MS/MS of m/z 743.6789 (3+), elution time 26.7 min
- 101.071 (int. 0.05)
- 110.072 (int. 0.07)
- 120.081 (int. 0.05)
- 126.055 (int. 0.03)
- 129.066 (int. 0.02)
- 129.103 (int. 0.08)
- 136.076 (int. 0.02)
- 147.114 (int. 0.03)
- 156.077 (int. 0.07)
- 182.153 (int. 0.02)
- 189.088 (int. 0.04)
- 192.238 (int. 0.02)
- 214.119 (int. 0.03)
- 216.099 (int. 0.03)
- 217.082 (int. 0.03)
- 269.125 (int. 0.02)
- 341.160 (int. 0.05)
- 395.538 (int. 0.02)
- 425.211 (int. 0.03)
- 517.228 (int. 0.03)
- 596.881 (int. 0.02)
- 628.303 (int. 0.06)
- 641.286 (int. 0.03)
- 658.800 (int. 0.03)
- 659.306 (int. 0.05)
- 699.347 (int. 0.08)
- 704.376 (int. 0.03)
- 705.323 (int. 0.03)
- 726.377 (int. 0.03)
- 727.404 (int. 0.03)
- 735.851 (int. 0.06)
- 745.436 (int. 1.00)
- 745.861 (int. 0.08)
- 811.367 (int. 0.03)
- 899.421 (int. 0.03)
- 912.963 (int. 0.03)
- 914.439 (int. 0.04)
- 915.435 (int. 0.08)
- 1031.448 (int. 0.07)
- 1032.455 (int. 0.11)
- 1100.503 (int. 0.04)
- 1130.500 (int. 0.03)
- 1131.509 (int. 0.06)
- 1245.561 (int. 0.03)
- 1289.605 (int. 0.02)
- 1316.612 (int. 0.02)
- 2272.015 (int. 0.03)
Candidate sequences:
* STVHGEGTFDVNASQATSVNAH, probability 90%
Error: +2.5 ppm; Explained intensity: 22%; Bonds covered: 9 of 21; Taxon: Saccharomyces cerevisiae
Peak identities: imm. Q = 101.071, imm. H = 110.072, imm. F = 120.081, y1 = 156.077, b2 = 189.088, y3 = 341.160, b4 = 425.211, y6 = 628.303, y7 = 699.347, y9 = 914.439, b10 = 1031.448, b11 = 1130.500

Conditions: The sample originates from Saccharomyces cerevisiae. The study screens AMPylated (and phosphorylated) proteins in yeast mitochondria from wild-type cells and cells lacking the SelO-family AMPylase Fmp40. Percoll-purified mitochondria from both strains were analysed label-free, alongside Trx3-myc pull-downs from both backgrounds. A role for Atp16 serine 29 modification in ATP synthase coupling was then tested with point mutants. The sample: material: mitochondria; method: Orbitrap Exploris 480, DDA positive mode. The peptides come from proteins digested with trypsin.